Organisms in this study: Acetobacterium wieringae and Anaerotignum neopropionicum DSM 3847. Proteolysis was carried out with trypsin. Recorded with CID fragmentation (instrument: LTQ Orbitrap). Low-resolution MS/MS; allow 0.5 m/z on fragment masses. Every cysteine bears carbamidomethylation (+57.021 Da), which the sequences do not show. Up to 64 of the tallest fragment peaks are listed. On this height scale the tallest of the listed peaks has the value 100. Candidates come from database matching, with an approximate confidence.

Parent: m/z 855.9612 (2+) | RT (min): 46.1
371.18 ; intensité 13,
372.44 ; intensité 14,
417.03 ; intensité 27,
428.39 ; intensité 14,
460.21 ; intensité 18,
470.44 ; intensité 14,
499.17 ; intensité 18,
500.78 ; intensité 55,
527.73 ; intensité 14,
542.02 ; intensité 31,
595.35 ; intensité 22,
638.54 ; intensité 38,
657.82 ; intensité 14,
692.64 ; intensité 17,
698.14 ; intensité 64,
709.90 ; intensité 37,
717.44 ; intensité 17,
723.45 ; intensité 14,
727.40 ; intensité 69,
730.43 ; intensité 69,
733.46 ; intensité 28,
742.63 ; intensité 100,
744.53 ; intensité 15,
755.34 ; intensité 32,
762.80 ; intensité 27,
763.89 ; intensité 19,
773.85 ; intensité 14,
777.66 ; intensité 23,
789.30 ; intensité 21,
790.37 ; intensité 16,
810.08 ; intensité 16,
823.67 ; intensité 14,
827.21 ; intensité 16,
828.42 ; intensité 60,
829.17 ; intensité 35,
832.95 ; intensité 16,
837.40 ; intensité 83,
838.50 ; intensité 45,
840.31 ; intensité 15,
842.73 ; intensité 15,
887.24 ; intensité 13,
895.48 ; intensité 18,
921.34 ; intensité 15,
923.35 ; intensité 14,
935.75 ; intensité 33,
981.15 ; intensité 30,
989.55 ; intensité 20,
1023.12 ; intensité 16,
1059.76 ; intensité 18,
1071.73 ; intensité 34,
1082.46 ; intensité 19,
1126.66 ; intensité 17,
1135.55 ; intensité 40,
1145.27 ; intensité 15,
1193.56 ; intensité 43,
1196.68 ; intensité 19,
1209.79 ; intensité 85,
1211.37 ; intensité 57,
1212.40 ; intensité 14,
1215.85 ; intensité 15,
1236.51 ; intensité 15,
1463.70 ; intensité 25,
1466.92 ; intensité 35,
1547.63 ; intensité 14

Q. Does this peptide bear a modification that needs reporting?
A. None to report.

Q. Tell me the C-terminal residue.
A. Arginine, R.

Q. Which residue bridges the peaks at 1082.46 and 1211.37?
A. With a residue mass of 129.04, glutamate (E) matches the gap of 128.91.

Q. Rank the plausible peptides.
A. CGVPLIEIVTEPDLR
Confidence in the match: very strong
Other possibilities: none

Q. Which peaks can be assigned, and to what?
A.
- a5, 499.17
- y12^2, 698.14
- y6, 730.43
- y9, 1071.73
- b10, 1082.46
- b11-H2O, 1193.56
- b11, 1211.37
- b11 13C, 1212.40

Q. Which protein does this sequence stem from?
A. Aspartyl/glutamyl-tRNA(Asn/Gln) amidotransferase subunit B (gatB, A0ABY6HGY5, Acetobacterium wieringae), residues 145 to 159 (not unique: other genes encoding it, 1).

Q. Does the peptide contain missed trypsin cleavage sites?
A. No, none.

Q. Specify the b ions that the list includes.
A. b10 and b11.

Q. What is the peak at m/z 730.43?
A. The signal at m/z 730.43 is annotated y6: the last 6 residues (TEPDLR), charge 1+.